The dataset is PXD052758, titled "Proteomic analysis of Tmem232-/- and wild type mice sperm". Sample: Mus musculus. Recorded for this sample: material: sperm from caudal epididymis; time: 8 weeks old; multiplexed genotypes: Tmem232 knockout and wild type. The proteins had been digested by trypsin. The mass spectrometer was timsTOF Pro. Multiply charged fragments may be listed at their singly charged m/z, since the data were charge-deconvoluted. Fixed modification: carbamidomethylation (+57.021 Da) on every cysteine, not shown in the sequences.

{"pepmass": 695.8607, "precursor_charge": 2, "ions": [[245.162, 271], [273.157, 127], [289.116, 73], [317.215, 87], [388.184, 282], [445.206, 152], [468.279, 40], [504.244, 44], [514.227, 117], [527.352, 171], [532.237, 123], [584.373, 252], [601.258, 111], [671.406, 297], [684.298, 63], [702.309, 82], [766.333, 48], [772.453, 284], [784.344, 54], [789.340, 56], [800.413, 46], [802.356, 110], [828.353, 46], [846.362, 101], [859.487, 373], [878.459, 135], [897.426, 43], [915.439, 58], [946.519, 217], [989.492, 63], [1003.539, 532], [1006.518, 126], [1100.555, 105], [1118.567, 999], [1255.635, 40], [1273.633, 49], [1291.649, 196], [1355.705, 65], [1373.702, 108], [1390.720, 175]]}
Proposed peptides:
* (+26.02)-VFDGSSTSGPLLGK | about even, 55%
* something unlisted | about even, 45%
Explained peaks:
ion	m/z
a2+	245.162
b2+	273.157
y3+	317.215
b3+	388.184
b4+	445.206
a5+	504.244
b5-H2O+	514.227
y5+	527.352
b5+	532.237
y6+	584.373
b6-H2O+	601.258
y7+	671.406
b7-H2O+	702.309
y8+	772.453
b8-H2O+	789.340
b9-H2O+	846.362
y9+	859.487
y10+	946.519
y11+	1003.539
y12-H2O+	1100.555
y12+	1118.567
precursor+	1390.720